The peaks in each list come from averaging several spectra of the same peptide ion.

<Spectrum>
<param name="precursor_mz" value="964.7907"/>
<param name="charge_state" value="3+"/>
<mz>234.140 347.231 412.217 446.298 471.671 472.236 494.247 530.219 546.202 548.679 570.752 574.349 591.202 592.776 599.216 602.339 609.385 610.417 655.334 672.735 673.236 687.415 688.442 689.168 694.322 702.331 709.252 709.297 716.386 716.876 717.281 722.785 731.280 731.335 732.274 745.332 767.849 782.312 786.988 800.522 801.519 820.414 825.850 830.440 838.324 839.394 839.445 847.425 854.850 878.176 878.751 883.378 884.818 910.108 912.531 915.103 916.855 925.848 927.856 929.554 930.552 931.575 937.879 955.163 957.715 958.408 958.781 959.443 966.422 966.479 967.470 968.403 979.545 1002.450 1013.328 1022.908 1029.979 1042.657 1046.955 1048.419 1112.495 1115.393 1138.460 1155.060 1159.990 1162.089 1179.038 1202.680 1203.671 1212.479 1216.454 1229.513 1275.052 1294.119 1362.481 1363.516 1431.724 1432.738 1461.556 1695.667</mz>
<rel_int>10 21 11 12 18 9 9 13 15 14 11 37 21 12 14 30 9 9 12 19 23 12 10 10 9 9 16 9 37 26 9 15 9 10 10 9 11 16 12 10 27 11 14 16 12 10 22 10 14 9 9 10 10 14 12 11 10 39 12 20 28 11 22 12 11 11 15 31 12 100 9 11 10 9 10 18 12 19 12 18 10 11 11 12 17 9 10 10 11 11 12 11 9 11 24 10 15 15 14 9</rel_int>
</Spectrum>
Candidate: SPNSC(+57.02)YGC(+57.02)STTFVTQC(+57.02)LELLQVLSK
How sure: secure
Mods: carbamidomethylation on C5, carbamidomethylation on C8 and carbamidomethylation on C16; Chemical formula: C123H198N32O42S3; Share of listed intensity explained: 25%; Bonds covered: 15 of 24; Residues the ladder does not order: S1-C5, G7-S9, T14-Q15, S24-K25
Annotated peaks:
234.140,y2
347.231,y3
446.298,y4
546.202,b5
574.349,y5
687.415,y6
709.252,b6
716.386,y12^2
800.522,y7
830.440,y14-18^2
839.445,y14^2
912.531,y8-17
929.554,y8
958.781,p-18^3
1013.328,b9
1042.657,y9
1202.680,y10
1203.671,y10+i
1362.481,b12
1431.724,y12
1432.738,y12+i
1461.556,b13

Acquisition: This sample is of Zea mays origin. Fragmented using CID.